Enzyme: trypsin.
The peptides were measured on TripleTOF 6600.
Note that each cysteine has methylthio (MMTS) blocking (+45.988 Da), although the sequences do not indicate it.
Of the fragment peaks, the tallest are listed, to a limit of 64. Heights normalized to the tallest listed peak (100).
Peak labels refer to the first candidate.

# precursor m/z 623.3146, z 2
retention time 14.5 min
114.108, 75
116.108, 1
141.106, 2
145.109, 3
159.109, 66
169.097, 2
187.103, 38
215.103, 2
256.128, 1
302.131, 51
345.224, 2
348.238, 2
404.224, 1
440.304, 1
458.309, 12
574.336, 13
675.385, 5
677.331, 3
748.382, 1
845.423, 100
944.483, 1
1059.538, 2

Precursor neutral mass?
1244.615 Da, which is the difference m/z − 1.00728 multiplied by 2.

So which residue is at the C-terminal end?
R, that is, arginine.

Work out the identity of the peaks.
y4 404.22, y6 +SW 677.33, y7 +A 748.38, y8 +P 845.42, y9 +V 944.48, y10 +D 1059.54, b2 +SV 187.10, b3 +D 302.13, b2-H2O 169.10, a2 159.11, int. VD 215.10, int. PAS 256.13

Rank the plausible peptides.
SVDVPASWTAGR
Chance of being right: 0.99

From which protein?
Thaumatin (COLO4_26902, A0A1R3HTK6), residues 42 to 53.

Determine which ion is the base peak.
The ion at m/z 845.423 is y8, corresponding to the last 8 residues (PASWTAGR), charge 1+.